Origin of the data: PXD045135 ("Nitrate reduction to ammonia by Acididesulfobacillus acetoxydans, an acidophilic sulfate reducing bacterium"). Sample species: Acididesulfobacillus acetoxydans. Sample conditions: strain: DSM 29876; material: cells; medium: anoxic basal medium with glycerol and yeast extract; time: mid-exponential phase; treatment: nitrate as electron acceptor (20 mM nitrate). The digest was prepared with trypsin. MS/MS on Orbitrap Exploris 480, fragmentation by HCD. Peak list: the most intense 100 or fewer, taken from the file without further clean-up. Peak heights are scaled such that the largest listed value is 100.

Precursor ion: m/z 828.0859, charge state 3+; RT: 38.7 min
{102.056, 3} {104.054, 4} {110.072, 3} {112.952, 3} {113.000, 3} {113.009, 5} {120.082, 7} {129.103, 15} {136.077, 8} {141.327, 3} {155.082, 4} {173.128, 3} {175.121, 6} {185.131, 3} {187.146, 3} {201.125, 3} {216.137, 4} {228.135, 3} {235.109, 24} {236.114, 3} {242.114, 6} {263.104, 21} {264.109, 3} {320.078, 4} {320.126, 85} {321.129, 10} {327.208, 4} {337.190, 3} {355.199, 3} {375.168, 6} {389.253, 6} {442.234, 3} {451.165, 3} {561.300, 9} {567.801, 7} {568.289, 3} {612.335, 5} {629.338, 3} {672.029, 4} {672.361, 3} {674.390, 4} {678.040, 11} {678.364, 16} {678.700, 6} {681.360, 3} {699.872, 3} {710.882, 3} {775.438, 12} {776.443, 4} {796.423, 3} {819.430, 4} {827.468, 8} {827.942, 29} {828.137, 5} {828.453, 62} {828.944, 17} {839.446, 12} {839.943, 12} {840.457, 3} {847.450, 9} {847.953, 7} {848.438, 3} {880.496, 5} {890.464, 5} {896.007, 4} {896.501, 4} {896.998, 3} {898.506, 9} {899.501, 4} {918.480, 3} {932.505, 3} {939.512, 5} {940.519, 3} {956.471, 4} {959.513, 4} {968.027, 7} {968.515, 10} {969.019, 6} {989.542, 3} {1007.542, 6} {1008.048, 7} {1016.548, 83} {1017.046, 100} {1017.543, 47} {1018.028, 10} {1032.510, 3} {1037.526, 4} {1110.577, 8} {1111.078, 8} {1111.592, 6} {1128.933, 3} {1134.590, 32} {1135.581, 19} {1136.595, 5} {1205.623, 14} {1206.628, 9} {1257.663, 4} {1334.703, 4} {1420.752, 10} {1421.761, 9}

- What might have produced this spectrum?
  DFGMPGSISGISKAPFDTLGDTLR
P(correct): 99%

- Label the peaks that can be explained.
  1017.046 [y20++ iso1] | 320.126 [b3+] | 1016.548 [y20++] | 1017.543 [y20++ iso2] | 1134.590 [y10+] | 235.109 [a2+] | 263.104 [b2+] | 1205.623 [y11+] | 839.943 [y16++ iso1] | 775.438 [y7+] | 839.446 [y16++] | 321.129 [b3+ iso1] | 1420.752 [y13+] | 1421.761 [y13+ iso1] | 561.300 [y5+] | 1206.628 [y11+ iso1] | 1111.078 [y22++ iso1] | 1110.577 [y22++] | 120.082 [imm F] | 1008.048 [y20-H2O++ iso1] | 567.801 [y10++] | 968.027 [y19++] | 175.121 [y1+] | 242.114 [internal PGS] | 389.253 [y3+] | 1007.542 [y20-H2O++] | 939.512 [y18++] | 890.464 [y8+] | 896.007 [y17++] | 896.501 [y17++ iso1] | 776.443 [y7+ iso1] | 1037.526 [y9+] | 959.513 [y19-NH3++] | 155.082 [internal PG] | 104.054 [imm M] | 216.137 [internal SK] | 674.390 [y6+] | 264.109 [b2+ iso1] | 710.882 [y13++] | 451.165 [b4+] | 896.998 [y17++ iso2] | 173.128 [internal SI-CO] | 236.114 [a2+ iso1] | 201.125 [internal SI] | 442.234 [internal PGSIS] | 355.199 [internal PGSI]

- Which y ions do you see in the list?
  y1, y3, y5, y6, y7, y8, y9, y10, y11, y13, y16, y17, y18, y19, y20 and y22.